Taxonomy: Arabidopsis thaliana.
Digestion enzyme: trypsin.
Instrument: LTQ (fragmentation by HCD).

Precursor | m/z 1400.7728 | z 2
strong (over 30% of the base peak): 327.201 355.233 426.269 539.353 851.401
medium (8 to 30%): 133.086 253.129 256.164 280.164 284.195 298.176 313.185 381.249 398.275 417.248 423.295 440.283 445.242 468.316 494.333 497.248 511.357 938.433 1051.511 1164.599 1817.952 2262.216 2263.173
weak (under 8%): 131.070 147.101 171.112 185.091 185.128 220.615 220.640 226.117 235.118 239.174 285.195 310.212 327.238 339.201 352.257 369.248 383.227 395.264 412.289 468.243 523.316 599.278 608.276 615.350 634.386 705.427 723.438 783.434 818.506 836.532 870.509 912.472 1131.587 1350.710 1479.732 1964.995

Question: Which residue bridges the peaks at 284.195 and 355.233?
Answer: It works out to 71.038, which fits alanine (A) (residue mass 71.037).

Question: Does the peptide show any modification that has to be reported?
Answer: None to report.

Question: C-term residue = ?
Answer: Histidine, H.

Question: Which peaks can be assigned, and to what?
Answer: {"y2": 253.129, "y4": 497.248, "y7": 851.401, "y8": 938.433, "y9": 1051.511, "y10": 1164.599, "y12": 1350.710, "y13": 1479.732, "y16": 1817.952, "y17": 1964.995, "y20^2+": 1131.587, "b2": 171.112, "b3": 284.195, "b4": 355.233, "b5": 426.269, "b6": 539.353, "b8": 723.438, "y2-H2O": 235.118, "y5-H2O": 608.276, "b8-H2O": 705.427, "b9-H2O": 818.506, "a4": 327.238, "a5": 398.275, "a6": 511.357, "internal PS": 185.091, "internal LA": 185.128, "internal PQ": 226.117, "internal LAA": 256.164, "internal LPS-H2O": 280.164, "internal LPS": 298.176, "internal PQI": 339.201, "internal LAAL": 369.248, "internal PSIF": 445.242, "internal PQIE": 468.243, "internal PQEPF": 599.278}

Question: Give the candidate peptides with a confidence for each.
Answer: AVLAALPSIFPQIESVLLSPQEPFPH
Assignment confidence: 0.99
Alternative assignments: n/a